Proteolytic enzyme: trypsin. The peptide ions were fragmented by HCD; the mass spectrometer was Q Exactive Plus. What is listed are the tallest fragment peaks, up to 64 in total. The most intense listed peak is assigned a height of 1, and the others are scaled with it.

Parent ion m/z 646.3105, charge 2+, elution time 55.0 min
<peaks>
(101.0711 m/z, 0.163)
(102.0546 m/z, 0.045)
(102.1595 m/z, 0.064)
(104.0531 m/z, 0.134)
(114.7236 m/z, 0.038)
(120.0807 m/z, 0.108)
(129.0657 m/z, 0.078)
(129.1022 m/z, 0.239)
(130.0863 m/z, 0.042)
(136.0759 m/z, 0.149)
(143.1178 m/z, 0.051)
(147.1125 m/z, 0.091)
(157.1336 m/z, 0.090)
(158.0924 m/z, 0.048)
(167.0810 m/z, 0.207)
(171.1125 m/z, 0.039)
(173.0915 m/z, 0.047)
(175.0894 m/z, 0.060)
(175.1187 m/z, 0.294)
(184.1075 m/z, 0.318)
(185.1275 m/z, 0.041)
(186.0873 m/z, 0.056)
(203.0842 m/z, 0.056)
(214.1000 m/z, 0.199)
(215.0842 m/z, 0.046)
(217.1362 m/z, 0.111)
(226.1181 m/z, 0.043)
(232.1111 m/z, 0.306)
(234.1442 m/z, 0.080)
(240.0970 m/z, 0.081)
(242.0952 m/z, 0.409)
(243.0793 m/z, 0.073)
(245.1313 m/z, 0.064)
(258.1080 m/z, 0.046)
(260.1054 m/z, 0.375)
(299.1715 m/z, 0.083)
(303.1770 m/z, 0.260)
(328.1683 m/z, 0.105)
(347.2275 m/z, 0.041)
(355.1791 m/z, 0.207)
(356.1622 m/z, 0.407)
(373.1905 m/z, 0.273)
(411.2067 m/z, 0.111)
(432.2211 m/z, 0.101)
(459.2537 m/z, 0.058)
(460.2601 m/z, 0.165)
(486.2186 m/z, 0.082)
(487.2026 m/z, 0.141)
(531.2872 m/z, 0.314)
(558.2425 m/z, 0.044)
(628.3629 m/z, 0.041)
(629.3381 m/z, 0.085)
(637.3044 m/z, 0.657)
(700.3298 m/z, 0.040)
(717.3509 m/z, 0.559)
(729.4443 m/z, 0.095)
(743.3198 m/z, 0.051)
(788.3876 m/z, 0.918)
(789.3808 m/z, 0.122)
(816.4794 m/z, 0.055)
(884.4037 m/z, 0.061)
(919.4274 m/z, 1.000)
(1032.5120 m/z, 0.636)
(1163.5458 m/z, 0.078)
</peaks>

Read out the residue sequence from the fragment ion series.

The precursor, m/z 646.3105 with charge state 2+, has neutral mass 1290.606 Da.

The y ions, taken from the C-terminus, build up from water plus a proton (19.018):
y1 175.1187: +156.1009 = R
y2 303.1770: +128.0583 = Q
y3 432.2211: +129.0441 = E
y4 531.2872: +99.0661 = V
y ion 717.3509: +186.0637 = maybe W, or A + D, or E + G; order not shown
y ion 788.3876: +71.0367 = A
y ion 919.4274: +131.0398 = M
y ion 1032.5120: +113.0846 = L/I
y ion 1163.5458: +131.0338 = M
Subtract the last y ion from the whole peptide (MH+): 128.07 = Q

b series, read from the N-terminus, beginning at a proton (1.007):
b2 260.1054: +259.0981 = maybe C(+57.02) + V, or M + Q; order not shown
b3 373.1905: +113.0851 = L/I

Sequence with mass gaps: QMLMA{186.0637}VEQR. I and L are not distinguished.

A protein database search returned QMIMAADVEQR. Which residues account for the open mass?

Gap 186.0637 -> AD (186.064)
The peptide's calculated mass is 1290.606 Da.

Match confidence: almost certain, 99%
Peak assignments:
  175.1187 y1
  303.1770 y2
  432.2211 y3
  531.2872 y4
  717.3509 y6
  788.3876 y7
  919.4274 y8
  1032.5120 y9
  1163.5458 y10
  260.1054 b2
  373.1905 b3
  158.0924 y1-NH3
  700.3298 y6-NH3
  242.0952 b2-H2O
  243.0793 b2-NH3
  355.1791 b3-H2O
  356.1622 b3-NH3
  486.2186 b4-H2O
  487.2026 b4-NH3
  558.2425 b5-NH3
  743.3198 b7-H2O
  101.0711 a1
  232.1111 a2
  637.3044 precursor-H2O 2+
  175.0894 int(MA-CO)
  203.0842 int(MA)
  217.1362 int(MI-CO)
  240.0970 int(EQ-H2O)
  245.1313 int(MI)
  258.1080 int(EQ)
  102.0546 Imm-E
  104.0531 Imm-M